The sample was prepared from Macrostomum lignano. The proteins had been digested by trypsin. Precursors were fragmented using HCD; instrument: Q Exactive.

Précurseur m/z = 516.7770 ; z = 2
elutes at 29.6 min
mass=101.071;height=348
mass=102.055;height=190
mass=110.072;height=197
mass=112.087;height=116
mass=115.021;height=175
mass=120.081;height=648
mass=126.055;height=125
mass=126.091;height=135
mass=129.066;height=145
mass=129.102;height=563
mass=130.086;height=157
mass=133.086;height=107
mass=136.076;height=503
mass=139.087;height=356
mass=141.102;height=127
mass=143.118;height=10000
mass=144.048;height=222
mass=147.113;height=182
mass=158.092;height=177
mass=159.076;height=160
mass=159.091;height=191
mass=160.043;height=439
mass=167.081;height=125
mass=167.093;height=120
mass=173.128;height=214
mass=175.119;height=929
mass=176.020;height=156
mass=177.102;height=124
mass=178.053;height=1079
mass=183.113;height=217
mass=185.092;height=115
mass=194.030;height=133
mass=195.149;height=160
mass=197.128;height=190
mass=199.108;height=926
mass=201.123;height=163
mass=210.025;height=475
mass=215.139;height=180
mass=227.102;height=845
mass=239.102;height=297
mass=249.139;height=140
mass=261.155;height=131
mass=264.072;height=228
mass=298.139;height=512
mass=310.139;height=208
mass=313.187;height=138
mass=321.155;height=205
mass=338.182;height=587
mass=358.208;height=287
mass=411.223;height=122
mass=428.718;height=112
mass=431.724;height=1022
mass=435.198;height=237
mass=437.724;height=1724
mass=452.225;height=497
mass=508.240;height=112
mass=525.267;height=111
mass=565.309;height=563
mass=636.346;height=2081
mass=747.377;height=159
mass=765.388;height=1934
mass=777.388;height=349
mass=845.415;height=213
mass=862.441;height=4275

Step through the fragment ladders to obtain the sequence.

A neutral mass of 1031.539 Da follows from the precursor at m/z 516.7770 with charge 2+.

y ions, from the C-terminus, starting at water plus a proton (19.018):
y1 175.119: +156.101 = R
y2 338.182: +163.063 = Y
y3 452.225: +114.043 = N
y4 565.309: +113.084 = L/I
y5 636.346: +71.037 = A
y6 765.388: +129.042 = E
y7 862.441: +97.053 = P
Last y -> MH+ (whole peptide): 170.11 = L/I with the terminal +57.02

The matched peptide is (cam)-LPEALNYR, calculated mass 1031.540 Da. The masses do not tell L from I, so that choice is not read from the ladders.

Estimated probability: 90%
Peak annotations: imm E at 102.055, imm R-NH3 at 112.087, imm Y at 136.076, a1+ at 143.118, y1-NH3+ at 158.092, y1+ at 175.119, internal PE-CO at 199.108, internal PE at 227.102, internal PEA at 298.139, y2-NH3+ at 321.155, y2+ at 338.182, internal PEAL at 411.223, y7++ at 431.724, y3-NH3+ at 435.198, y3+ at 452.225, internal PEALN at 525.267, y4+ at 565.309, y5+ at 636.346, y6-H2O+ at 747.377, y6+ at 765.388, y7-NH3+ at 845.415, y7+ at 862.441